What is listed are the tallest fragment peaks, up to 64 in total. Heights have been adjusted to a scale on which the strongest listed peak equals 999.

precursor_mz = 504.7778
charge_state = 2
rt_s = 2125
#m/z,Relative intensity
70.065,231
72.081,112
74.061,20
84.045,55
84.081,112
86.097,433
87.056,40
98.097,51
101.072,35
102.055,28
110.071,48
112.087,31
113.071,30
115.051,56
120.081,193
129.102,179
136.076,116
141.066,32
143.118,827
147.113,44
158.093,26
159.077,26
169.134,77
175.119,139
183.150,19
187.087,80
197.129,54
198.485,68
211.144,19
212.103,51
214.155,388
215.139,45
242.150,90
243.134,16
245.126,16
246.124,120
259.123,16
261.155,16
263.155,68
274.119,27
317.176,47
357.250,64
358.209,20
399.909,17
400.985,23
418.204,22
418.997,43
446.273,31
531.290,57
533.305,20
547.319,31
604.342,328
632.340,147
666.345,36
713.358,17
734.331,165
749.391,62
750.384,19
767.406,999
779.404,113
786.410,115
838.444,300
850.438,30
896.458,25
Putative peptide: IQYGTNKGK
Conf.: secure
Other possibilities: none found
Molecular formula: C44H73N13O14; Theoretical neutral mass: 1007.5400 Da; Precursor error: +1.0 ppm; Bond coverage: 5 of 8; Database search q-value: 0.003; Precursor neutral mass: 1007.541 Da; Residues whose order the peaks leave open: I1-Q2, N6-G8
Labelled peaks:
- y1 +K, 147.113
- y4 +NKG, 446.273
- y5 +T, 547.319
- y6 +G, 604.342
- y7 +Y, 767.406
- b2 +IQ, 242.150
- y1-H2O, 129.102
- y7-H2O, 749.391
- y7-NH3, 750.384
- a2, 214.155
- immonium T, 74.061
- immonium Q-NH3, 84.045
- immonium K-NH3, 84.081
- immonium L/I, 86.097
- immonium N, 87.056
- immonium Q, 101.072
- immonium Y, 136.076
Probable co-eluting peptide: GTAFTLNER (2+, m/z 504.76): b2 159.077, y1 175.119, y3 418.204, y4 531.290, y5 632.340, y6 779.404, y7 850.438

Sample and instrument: Sample source (organism): Schistosoma mansoni. Conditions of this sample: material: esophageal fragment; time: adult, 45 days after mouse infection. Proteins were cut into peptides with trypsin.